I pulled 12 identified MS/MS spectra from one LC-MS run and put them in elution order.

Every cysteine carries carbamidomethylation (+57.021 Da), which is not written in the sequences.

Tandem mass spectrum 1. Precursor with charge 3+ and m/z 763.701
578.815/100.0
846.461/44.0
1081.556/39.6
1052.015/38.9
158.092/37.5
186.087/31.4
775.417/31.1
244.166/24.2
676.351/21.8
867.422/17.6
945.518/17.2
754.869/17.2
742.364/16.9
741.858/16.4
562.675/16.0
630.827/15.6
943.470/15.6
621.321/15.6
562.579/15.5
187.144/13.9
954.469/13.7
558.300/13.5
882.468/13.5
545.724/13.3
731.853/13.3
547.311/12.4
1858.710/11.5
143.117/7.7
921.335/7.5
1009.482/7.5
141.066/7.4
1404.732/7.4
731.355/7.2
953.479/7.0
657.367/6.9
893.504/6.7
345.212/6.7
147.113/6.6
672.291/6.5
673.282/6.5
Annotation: 147.113 -> y1 | 158.092 -> a2 | 186.087 -> b2 | 244.166 -> y2 | 345.212 -> y3 | 547.311 -> y5 | 672.291 -> b13^2 | 676.351 -> y6 | 775.417 -> y7 | 846.461 -> y8 | 945.518 -> y9 | 1052.015 -> y20^2 | 1404.732 -> y14
Best candidate: NASMNTQHGTATEVAVETTTPK picked at isotope +1, probability 90%
Formula: C93H154N28O37S; Calculated mass: 2287.0750 Da; Observed mass: 2288.081 Da (M+1 peak); Order not shown by the fragments: N1-A2, S3-H8, G9-E13

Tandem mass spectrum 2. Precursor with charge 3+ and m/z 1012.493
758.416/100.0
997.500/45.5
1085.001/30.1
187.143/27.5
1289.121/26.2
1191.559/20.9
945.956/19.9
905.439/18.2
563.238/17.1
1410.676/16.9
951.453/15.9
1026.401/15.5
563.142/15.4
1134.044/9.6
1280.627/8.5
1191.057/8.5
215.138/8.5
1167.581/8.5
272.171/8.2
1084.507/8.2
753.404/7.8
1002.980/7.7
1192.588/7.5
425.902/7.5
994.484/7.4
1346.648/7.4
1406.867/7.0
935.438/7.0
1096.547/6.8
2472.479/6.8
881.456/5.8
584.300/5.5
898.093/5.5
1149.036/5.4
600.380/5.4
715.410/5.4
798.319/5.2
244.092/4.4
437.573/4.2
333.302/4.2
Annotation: 187.143 -> a2 | 215.138 -> b2 | 272.171 -> y2 | 584.300 -> y11^2 | 753.404 -> y7 | 881.456 -> y8 | 945.956 -> y18^2 | 1002.980 -> y19^2 | 1084.507 -> y20^2 | 1085.001 -> y20^2 M+1 | 1096.547 -> y10 | 1134.044 -> y21^2 | 1167.581 -> y11 | 1191.057 -> y22^2 | 1191.559 -> y22^2 M+1 | 1280.627 -> y24-NH3^2 | 1289.121 -> y24^2 | 1410.676 -> y26^2
Best candidate: TLENPVNVYNPSHSDSLASQQSVASHPR picked at isotope +1, probability 90%
Formula: C128H200N40O46; Calculated mass: 3033.4540 Da; Observed mass: 3034.457 Da (M+1 peak); Order not shown by the fragments: T1-L2, E3-N4, P5-V6, P11-L17, S19-Q20, S22-H26, P27-R28

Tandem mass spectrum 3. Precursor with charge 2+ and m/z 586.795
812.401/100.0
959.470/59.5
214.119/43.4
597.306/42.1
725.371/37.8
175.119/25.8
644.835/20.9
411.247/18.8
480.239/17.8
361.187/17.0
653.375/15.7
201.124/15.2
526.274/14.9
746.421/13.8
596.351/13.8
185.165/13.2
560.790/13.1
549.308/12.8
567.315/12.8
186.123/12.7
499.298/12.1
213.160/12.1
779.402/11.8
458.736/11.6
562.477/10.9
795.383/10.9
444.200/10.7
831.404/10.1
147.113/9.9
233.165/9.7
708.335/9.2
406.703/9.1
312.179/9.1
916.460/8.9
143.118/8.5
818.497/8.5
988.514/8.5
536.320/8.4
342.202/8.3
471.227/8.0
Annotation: 175.119 -> y1 | 186.123 -> a2 | 214.119 -> b2 | 312.179 -> y2 | 361.187 -> b3 | 406.703 -> y7^2 | 411.247 -> y3 | 480.239 -> y8^2 | 526.274 -> y4 | 597.306 -> y5 | 725.371 -> y6 | 812.401 -> y7 | 959.470 -> y8
Best candidate: [Carbamyl]-GIFSQADVHR, probability 99%
Formula: C50H77N17O16; Calculated mass: 1171.5734 Da; Observed mass: 1171.575 Da; Order not shown by the fragments: G1-I2

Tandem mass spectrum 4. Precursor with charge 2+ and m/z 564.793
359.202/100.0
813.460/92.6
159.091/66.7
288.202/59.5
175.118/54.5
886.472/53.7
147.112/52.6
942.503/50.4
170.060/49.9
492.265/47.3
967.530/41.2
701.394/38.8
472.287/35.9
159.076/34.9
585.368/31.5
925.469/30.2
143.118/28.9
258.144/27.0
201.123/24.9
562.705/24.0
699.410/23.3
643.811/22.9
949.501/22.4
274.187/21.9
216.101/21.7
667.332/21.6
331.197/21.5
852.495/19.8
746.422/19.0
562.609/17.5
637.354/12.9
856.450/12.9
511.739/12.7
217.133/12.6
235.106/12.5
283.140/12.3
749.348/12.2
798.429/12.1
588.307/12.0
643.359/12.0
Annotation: 159.091 -> imm(W) | 175.118 -> y1 | 359.202 -> y3 | 472.287 -> y4 | 585.368 -> y5 | 699.410 -> y6 | 813.460 -> y7 | 925.469 -> y8-NH3 | 942.503 -> y8
Best candidate: WQ[Deamidated]NNLLPSR, probability 98%
Formula: C50H77N15O15; Calculated mass: 1127.5724 Da; Observed mass: 1127.571 Da; Order not shown by the fragments: P7-S8

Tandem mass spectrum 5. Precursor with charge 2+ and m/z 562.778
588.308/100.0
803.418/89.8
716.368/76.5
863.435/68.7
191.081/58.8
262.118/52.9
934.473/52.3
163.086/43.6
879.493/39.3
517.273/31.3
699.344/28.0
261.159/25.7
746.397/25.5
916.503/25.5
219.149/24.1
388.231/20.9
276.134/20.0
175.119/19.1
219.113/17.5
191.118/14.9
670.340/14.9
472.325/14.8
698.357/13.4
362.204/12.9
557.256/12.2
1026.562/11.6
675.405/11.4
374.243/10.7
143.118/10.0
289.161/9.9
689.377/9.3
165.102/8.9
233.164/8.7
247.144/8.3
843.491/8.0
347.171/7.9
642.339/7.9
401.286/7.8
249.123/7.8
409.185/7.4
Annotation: 163.086 -> a1 | 175.119 -> y1 | 191.081 -> b1 | 191.118 -> internal-AF-CO | 219.113 -> internal-AF | 262.118 -> b2 | 276.134 -> internal-FQ | 289.161 -> y2 | 347.171 -> internal-AFQ | 388.231 -> y3 | 409.185 -> b3 | 517.273 -> y4 | 588.308 -> y5 | 698.357 -> y6-H2O | 699.344 -> y6-NH3 | 716.368 -> y6 | 863.435 -> y7 | 934.473 -> y8
Best candidate: [Carbamyl]-FAFQAEVNR, probability 99%
Formula: C50H73N15O15; Calculated mass: 1123.5411 Da; Observed mass: 1123.541 Da; Order not shown by the fragments: none

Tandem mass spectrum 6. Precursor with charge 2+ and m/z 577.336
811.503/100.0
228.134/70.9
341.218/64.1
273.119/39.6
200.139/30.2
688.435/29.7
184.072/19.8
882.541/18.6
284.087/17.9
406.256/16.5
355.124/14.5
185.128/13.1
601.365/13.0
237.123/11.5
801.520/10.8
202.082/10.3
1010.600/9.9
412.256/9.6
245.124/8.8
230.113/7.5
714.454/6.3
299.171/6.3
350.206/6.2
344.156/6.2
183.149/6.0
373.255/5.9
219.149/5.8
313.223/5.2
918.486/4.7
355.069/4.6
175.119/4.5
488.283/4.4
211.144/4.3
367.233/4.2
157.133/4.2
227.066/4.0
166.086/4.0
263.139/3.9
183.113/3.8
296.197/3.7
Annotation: 175.119 -> y1 | 373.255 -> y3 | 406.256 -> y7^2 | 488.283 -> y4 | 601.365 -> y5 | 714.454 -> y6 | 811.503 -> y7 | 882.541 -> y8 | 1010.600 -> y10
Best candidate: [Acetyl]-TGAAPIIDVVR, probability 90%
Formula: C51H88N14O16; Calculated mass: 1152.6503 Da; Observed mass: 1152.657 Da; Order not shown by the fragments: G2-A3

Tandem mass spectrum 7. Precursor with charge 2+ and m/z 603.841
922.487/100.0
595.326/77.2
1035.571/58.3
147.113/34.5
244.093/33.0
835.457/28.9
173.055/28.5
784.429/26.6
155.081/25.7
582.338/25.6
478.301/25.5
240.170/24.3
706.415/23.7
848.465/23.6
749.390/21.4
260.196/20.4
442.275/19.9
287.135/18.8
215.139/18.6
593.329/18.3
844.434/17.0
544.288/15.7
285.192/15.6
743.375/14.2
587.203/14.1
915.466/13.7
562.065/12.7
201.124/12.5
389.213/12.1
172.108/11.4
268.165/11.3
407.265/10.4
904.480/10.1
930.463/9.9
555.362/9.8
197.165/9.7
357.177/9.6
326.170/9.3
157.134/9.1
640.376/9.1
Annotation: 147.113 -> y1 | 172.108 -> b1 | 201.124 -> internal-IS | 260.196 -> y2 | 268.165 -> b2-NH3 | 285.192 -> b2 | 407.265 -> y3 | 478.301 -> y4 | 593.329 -> y5 | 595.326 -> prec-NH3^2 | 706.415 -> y6 | 835.457 -> y7 | 904.480 -> y8-H2O | 922.487 -> y8 | 930.463 -> b8-NH3 | 1035.571 -> y9
Best candidate: [Carbamyl]-KISELDAFLK, probability 99%
Formula: C55H91N13O17; Calculated mass: 1205.6656 Da; Observed mass: 1205.667 Da; Order not shown by the fragments: none

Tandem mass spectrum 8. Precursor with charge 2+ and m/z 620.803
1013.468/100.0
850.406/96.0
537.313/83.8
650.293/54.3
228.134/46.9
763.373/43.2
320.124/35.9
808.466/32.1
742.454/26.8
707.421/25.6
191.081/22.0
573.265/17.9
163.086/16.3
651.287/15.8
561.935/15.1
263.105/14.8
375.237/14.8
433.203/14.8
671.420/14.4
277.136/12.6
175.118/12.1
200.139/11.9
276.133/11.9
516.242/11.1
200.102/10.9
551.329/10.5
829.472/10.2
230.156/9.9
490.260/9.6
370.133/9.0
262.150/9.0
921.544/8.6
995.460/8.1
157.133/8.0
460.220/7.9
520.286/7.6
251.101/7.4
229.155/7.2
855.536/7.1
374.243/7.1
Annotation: 175.118 -> y1 | 200.139 -> a2 | 228.134 -> b2 | 251.101 -> internal-YS | 262.150 -> y2 | 375.237 -> y3 | 460.220 -> b4-H2O | 490.260 -> y4 | 650.293 -> y5 | 763.373 -> y6 | 850.406 -> y7 | 995.460 -> y8-H2O | 1013.468 -> y8
Best candidate: [Carbamyl]-AIYSLCDLSR, probability 99%
Formula: C52H85N15O18S; Calculated mass: 1239.5918 Da; Observed mass: 1239.591 Da; Order not shown by the fragments: A1-I2

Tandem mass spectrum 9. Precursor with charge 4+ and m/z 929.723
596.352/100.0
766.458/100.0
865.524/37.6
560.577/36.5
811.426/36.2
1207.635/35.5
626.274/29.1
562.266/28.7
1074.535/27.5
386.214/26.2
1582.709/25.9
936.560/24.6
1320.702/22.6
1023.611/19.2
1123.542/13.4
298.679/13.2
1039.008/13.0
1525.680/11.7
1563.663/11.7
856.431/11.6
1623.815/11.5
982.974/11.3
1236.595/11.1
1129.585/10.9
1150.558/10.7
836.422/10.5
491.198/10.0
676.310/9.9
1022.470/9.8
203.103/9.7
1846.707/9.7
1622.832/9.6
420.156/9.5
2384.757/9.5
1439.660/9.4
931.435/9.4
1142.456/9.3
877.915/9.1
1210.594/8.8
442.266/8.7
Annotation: 298.679 -> y6^2 | 386.214 -> y4 | 562.266 -> b10^2 | 596.352 -> y6 | 626.274 -> b5 | 676.310 -> b12^2 | 766.458 -> y8 | 811.426 -> y17^2 | 836.422 -> b7 | 865.524 -> y9 | 931.435 -> b18-H2O^2 | 936.560 -> y10 | 1022.470 -> b9 | 1023.611 -> y11 | 1039.008 -> b20-NH3^2 | 1123.542 -> b10 | 1236.595 -> b11 | 1525.680 -> b14 | 1582.709 -> b15
Best candidate: RPPCDPLADTIDSSGPSLTLPNGGCLSAVGLPLGPGR picked at isotope +1, probability 85%; or none of these, probability 15%
Formula: C158H260N46O53S2; Calculated mass: 3713.8505 Da; Observed mass: 3714.863 Da (M+1 peak); Order not shown by the fragments: R1-D5, P6-L7, A8-D9, P16-L20, P21-L26, G30-L31, P32-L33, G34-R37

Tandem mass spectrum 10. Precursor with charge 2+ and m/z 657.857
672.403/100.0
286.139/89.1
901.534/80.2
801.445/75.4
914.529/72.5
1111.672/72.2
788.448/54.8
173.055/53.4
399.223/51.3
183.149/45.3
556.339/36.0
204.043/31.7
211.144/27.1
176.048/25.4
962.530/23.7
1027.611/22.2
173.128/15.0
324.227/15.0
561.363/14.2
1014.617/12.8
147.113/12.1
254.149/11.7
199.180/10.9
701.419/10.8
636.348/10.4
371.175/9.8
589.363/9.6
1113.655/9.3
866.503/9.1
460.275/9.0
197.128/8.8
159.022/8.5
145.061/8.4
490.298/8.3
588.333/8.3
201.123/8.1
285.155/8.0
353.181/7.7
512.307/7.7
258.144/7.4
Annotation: 147.113 -> y1 | 176.048 -> a1 | 204.043 -> b1 | 324.227 -> internal-PIL | 460.275 -> y4 | 556.339 -> y10^2 | 588.333 -> y5 | 701.419 -> y6 | 788.448 -> y7 | 901.534 -> y8 | 1014.617 -> y9 | 1111.672 -> y10
Best candidate: [Carbamyl]-CPILSLQDVVK, probability 99%
Formula: C57H99N15O18S; Calculated mass: 1313.7013 Da; Observed mass: 1313.699 Da; Order not shown by the fragments: D8-V10

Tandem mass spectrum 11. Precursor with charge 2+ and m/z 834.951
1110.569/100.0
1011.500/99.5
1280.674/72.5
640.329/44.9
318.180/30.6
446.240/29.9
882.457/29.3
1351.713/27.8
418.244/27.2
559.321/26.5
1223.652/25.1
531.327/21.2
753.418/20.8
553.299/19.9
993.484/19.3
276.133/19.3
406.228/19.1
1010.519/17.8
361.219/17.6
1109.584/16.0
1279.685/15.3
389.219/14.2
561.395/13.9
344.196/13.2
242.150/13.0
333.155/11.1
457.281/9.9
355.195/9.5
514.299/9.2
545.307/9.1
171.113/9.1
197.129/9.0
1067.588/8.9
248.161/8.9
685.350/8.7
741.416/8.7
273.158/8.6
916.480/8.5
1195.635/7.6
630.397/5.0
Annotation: 171.113 -> b2 | 242.150 -> internal-AGL | 248.161 -> y2 | 276.133 -> internal-GFA | 318.180 -> b3 | 333.155 -> internal-GFAG | 389.219 -> b4 | 406.228 -> y4 | 418.244 -> a5 | 446.240 -> b5 | 531.327 -> a6 | 553.299 -> y5 | 559.321 -> b6 | 640.329 -> y6 | 753.418 -> y7 | 882.457 -> y8 | 916.480 -> b9 | 993.484 -> y9-H2O | 1011.500 -> y9 | 1110.569 -> y10 | 1223.652 -> y11 | 1280.674 -> y12 | 1351.713 -> y13
Best candidate: LGFAGLVQ[Deamidated]EISFGTTK, probability 90%
Formula: C77H121N17O24; Calculated mass: 1667.8770 Da; Observed mass: 1667.887 Da; Order not shown by the fragments: L1-G2, G13-T14, T15-K16

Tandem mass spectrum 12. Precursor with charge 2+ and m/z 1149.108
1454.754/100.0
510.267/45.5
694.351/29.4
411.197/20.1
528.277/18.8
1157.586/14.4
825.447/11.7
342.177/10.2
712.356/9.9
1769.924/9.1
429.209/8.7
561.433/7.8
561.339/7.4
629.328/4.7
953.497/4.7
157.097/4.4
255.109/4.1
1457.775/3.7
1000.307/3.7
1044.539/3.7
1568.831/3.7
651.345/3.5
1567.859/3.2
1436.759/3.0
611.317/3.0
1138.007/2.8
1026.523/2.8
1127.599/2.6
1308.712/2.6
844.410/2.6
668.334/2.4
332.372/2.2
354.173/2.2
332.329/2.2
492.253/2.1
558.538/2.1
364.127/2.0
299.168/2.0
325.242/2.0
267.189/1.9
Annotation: 157.097 -> b1 | 342.177 -> b3 | 411.197 -> b4-H2O | 429.209 -> b4 | 510.267 -> b5-H2O | 528.277 -> b5 | 611.317 -> b6-H2O | 629.328 -> b6 | 712.356 -> b7-H2O | 825.447 -> b8-H2O | 953.497 -> y8 | 1157.586 -> y10 | 1436.759 -> y13-H2O | 1454.754 -> y13 | 1567.859 -> y14 | 1769.924 -> y16
Best candidate: [Carbamyl]-LGQSVTTIPTVGFNVETVTYK, probability 90%
Formula: C103H165N25O34; Calculated mass: 2296.1951 Da; Observed mass: 2296.201 Da; Order not shown by the fragments: G2-Q3, P9-V11, G12-F13, N14-K21

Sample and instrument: In terms of species, the sample is from Homo sapiens. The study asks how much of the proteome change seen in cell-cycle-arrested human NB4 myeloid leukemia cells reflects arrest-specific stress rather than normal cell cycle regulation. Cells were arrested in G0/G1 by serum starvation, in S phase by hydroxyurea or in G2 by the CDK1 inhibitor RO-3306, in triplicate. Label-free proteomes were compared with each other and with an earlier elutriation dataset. The proteins underwent trypsin digestion. Fragmentation technique: HCD.